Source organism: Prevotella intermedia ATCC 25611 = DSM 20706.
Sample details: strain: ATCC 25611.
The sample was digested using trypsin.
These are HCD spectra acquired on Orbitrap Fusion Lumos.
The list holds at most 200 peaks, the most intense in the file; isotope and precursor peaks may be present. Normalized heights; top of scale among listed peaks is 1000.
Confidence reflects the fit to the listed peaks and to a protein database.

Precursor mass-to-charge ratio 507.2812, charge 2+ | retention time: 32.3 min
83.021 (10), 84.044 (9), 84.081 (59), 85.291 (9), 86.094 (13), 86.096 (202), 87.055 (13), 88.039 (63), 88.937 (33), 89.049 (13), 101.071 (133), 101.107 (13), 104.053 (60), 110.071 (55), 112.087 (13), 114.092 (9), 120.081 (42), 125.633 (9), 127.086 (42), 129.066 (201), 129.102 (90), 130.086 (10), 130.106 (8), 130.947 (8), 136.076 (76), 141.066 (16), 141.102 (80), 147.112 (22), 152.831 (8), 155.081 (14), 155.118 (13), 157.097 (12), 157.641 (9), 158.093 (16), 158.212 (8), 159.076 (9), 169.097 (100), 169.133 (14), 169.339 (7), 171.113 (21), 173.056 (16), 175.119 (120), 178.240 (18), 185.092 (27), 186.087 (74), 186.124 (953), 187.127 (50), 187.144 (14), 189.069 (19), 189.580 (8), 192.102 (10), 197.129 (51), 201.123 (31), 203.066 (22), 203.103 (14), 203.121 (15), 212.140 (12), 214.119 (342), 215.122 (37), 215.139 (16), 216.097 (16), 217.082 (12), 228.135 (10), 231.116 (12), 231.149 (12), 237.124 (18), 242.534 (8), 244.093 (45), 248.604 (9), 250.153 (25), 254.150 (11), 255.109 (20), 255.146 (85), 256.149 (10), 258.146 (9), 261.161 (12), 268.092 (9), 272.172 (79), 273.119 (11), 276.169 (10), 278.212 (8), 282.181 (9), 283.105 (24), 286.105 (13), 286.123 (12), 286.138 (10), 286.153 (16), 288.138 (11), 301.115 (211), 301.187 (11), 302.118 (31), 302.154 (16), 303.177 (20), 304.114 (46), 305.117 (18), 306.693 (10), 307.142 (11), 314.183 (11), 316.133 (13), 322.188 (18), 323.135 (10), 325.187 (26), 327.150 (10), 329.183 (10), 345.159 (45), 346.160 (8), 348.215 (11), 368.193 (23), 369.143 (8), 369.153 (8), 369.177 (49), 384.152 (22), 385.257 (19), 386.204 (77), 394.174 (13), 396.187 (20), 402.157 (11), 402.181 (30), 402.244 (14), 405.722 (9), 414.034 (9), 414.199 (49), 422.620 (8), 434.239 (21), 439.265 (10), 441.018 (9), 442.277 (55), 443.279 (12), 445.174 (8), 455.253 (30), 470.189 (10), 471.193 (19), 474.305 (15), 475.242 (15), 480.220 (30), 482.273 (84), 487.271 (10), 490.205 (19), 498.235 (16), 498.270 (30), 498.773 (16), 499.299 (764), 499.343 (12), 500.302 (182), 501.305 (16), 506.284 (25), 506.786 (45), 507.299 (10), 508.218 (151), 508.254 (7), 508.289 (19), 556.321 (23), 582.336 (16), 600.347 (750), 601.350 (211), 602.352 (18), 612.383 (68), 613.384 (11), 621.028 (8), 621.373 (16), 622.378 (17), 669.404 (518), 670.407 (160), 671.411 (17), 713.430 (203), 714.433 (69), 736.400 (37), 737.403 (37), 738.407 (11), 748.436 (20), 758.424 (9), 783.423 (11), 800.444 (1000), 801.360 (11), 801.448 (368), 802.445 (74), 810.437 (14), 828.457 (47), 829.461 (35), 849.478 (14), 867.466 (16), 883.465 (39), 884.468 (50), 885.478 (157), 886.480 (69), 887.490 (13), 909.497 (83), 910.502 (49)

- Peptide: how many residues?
  9 amino acid residues.

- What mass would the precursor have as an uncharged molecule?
  First m/z − 1.00728, then × 2: 1012.548 Da.

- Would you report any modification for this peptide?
  No, none to report.

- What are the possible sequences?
  1. NVMGLPVQR [very strong]

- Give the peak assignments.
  {"175.119": "y1", "303.177": "y2", "402.244": "y3", "499.299": "y4", "250.153": "y4^2+", "612.383": "y5", "306.693": "y5^2+", "669.404": "y6", "800.444": "y7", "214.119": "b2", "345.159": "b3", "402.181": "b4", "158.093": "y1-NH3", "286.153": "y2-NH3", "482.273": "y4-NH3", "783.423": "y7-NH3", "327.150": "b3-H2O", "498.235": "b5-NH3", "87.055": "a1", "186.124": "a2", "169.133": "internal-PV-CO", "171.113": "internal-GL", "189.069": "internal-MG", "197.129": "internal-PV", "203.121": "internal-VM-CO", "228.135": "internal-VQ", "231.116": "internal-VM", "288.138": "internal-VMG", "302.154": "internal-MGL", "325.187": "internal-PVQ", "84.044": "Q-NH3 immonium", "86.096": "L/I immonium", "101.071": "Q immonium", "104.053": "M immonium", "112.087": "R-NH3 immonium", "187.127": "a2 isotope", "215.122": "b2 isotope", "346.160": "b3 isotope", "500.302": "y4 isotope", "501.305": "y4 2nd isotope", "613.384": "y5 isotope", "670.407": "y6 isotope", "671.411": "y6 2nd isotope", "801.448": "y7 isotope", "802.445": "y7 2nd isotope"}

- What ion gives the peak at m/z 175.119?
  That's y1 at m/z 175.119, in other words the last residue (R), charge 1+.

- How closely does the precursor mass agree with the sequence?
  Using the theoretical m/z of 507.2817, one obtains an error of -0.9 ppm.

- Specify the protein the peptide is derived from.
  dTTP/UTP pyrophosphatase (maf, A0A2M8TJF2), residues 175 to 183; number of other genes with the same peptide: 1.

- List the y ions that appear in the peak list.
  y1, y2, y3, y4, y5, y6 and y7.